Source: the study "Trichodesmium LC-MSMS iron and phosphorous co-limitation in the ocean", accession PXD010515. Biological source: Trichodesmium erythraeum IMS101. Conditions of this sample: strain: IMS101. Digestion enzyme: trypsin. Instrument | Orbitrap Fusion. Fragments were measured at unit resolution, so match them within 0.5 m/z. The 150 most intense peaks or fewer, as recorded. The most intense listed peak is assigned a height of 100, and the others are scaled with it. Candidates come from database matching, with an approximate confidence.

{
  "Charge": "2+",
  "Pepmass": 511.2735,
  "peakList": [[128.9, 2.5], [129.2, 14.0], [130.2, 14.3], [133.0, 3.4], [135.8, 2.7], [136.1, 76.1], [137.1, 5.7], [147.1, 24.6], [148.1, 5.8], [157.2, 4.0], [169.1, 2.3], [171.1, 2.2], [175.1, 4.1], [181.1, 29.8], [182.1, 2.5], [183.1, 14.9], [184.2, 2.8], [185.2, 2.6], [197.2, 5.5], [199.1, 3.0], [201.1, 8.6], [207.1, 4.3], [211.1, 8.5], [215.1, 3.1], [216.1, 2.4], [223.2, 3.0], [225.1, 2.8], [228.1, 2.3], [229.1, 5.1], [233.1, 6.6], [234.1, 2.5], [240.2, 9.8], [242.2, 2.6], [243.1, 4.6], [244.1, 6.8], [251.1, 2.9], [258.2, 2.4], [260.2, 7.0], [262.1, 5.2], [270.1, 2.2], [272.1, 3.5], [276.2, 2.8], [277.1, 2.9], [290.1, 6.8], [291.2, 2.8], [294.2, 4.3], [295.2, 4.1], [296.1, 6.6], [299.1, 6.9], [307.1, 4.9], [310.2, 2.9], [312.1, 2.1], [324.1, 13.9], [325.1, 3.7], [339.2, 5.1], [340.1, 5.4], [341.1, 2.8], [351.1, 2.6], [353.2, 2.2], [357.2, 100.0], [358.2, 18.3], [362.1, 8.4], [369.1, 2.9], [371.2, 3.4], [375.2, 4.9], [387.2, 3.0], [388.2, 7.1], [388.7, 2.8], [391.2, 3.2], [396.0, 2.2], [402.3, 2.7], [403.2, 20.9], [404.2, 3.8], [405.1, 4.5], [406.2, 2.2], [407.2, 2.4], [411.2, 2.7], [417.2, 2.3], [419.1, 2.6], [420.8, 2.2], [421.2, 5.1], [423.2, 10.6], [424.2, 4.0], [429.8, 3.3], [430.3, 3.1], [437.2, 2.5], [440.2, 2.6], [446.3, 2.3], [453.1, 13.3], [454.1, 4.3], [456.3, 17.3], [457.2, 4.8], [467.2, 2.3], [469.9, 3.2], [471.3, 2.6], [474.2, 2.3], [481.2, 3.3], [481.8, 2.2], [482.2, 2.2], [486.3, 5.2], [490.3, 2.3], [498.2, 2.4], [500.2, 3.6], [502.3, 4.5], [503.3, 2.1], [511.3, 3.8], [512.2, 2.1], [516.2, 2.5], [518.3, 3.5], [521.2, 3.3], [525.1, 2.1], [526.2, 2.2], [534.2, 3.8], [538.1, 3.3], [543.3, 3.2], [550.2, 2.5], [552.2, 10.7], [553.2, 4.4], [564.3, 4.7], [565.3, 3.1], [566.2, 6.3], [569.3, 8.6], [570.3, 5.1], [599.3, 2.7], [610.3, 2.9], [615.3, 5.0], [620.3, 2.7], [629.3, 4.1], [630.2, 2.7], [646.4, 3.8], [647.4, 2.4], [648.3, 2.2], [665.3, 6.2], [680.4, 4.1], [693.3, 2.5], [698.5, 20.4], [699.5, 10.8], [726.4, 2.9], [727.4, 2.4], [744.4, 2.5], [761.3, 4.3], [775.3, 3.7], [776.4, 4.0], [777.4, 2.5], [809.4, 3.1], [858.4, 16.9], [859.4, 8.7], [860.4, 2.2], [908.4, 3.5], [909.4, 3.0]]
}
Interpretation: YC(+57.02)EIVPIK, 99%
Modifications: carbamidomethylation on C2 | Elemental formula: C47H76N10O13S | Error: +1.0 ppm | Bonds covered: 7 of 7 | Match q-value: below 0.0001 | Organism: Trichodesmium erythraeum | Neutral mass: 1020.532 Da
Fragment assignments: y3 (357.2), y1 (147.1), y6 (698.5), y3 M+1 (358.2), y4 (456.3), y7 (858.4), b2 (324.1), b3 (453.1), y6 M+1 (699.5), y7 M+1 (859.4), y5 (569.3), y2 (260.2), a2 (296.1), b4 (566.2), b5 (665.3), y4 M+1 (457.2), b3 M+1 (454.1), y6-18 (680.4), b6-18 (744.4)